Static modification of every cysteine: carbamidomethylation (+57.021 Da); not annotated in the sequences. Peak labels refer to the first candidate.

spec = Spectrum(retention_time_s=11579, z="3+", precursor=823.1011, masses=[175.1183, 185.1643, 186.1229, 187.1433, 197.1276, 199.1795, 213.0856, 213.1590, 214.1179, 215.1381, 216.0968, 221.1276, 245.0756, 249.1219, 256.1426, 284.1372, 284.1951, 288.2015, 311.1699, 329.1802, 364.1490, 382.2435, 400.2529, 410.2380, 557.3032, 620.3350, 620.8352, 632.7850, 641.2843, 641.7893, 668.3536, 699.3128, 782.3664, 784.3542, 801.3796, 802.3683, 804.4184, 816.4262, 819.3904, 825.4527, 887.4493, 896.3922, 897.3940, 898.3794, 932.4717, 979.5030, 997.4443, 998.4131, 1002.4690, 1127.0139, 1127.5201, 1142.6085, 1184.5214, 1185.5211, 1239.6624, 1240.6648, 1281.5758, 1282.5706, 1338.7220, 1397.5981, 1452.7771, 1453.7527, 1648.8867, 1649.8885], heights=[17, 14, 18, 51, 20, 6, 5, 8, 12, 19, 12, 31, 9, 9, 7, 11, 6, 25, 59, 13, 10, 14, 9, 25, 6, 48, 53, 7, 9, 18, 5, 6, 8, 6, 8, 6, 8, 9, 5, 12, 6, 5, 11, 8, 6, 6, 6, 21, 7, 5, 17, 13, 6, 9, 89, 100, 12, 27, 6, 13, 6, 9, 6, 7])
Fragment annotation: 175.1183: y1 | 186.1229: int NV-CO | 187.1433: a2 | 197.1276: b2-H2O | 214.1179: int NV | 215.1381: b2 | 216.0968: int TN | 221.1276: int FT-CO | 245.0756: int DE | 249.1219: int FT | 311.1699: b3-H2O | 329.1802: b3 | 410.2380: b4-H2O | 620.3350: y10++ | 620.8352: y10++ isotope | 801.3796: b7-H2O | 804.4184: y6 | 819.3904: b7 | 932.4717: y7 | 1142.6085: y9 | 1239.6624: y10 | 1240.6648: y10 isotope | 1338.7220: y11 | 1452.7771: y12 | 1648.8867: y14 | 1649.8885: y14 isotope
Assignment: ITNVDEFPVNVPPIQHMLFTR (very high)
Monoisotopic mass: 2466.2730 Da | Precursor error: +3.5 ppm | Matched intensity: 63% | Bonds covered: 10 of 20 | Order not shown by the fragments: I1-T2, V4-F7, P8-V9, P13-I14, H16-T20

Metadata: Taxon: Phormidium sp. OSCR. Recorded for this sample: material: cell pellet; treatment: 13C-bicarbonate (2% 13C); setting: stirred photobioreactor, 16:8 h light:dark. The proteins were cleaved with trypsin. Note that the data were acquired on Q Exactive with HCD fragmentation.